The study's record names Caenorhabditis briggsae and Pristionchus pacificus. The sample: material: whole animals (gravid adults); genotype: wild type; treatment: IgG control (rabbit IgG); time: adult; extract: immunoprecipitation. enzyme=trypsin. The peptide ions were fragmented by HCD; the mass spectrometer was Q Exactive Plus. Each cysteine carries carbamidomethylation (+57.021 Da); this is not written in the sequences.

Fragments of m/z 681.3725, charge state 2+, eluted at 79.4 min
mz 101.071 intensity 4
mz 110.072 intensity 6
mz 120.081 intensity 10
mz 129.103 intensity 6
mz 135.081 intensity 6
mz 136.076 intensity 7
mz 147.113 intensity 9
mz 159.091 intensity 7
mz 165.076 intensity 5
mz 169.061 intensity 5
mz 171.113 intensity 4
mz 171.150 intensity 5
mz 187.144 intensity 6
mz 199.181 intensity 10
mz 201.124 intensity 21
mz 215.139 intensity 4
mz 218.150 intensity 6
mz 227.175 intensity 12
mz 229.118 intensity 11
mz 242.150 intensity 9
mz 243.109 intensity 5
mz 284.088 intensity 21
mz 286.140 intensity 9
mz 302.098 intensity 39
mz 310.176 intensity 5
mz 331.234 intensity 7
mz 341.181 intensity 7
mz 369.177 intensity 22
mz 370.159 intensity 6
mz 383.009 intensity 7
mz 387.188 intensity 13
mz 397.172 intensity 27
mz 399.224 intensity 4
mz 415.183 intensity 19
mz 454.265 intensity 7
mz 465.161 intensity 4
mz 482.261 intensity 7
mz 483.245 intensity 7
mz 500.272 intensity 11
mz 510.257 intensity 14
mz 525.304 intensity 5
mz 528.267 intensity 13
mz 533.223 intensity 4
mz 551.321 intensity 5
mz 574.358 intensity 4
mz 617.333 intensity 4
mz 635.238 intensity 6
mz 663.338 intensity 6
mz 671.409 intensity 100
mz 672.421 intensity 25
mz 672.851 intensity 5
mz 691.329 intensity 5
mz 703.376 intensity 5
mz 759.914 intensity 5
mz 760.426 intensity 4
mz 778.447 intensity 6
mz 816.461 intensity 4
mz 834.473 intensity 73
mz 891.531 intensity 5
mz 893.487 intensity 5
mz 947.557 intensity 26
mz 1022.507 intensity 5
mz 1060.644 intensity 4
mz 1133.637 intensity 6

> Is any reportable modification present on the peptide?
No.

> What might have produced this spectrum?
1) EGDLLYPGSVIAK - 99%

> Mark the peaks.
671.409 y7, 834.473 y8, 302.098 b3, 397.172 b4-H2O, 947.557 y9, 284.088 b3-H2O, 201.124 y2-NH3, 415.183 b4, 510.257 b5-H2O, 387.188 a4, 528.267 b5, 227.175 int(LL), 500.272 a5, 229.118 int(DL), 199.181 int(LL-CO), 286.140 int(GDL), 147.113 y1, 331.234 y3, 454.265 int(PGSVI), 136.076 imm Y, 341.181 int(PGSV), 663.338 a6, 218.150 y2, 129.103 y1-H2O, 525.304 int(PGSVIA), 169.061 b2-H2O, 691.329 b6, 672.851 parent-NH3++, 399.224 int(GDLL), 574.358 y6, 816.461 y8-H2O, 1060.644 y10

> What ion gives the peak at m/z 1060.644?
m/z 1060.644 is assigned as y10, that is, the last 10 residues (LLYPGSVIAK), charge 1+.

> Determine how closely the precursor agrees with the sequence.
With a calculated m/z of 681.3692, the error comes to +4.9 ppm.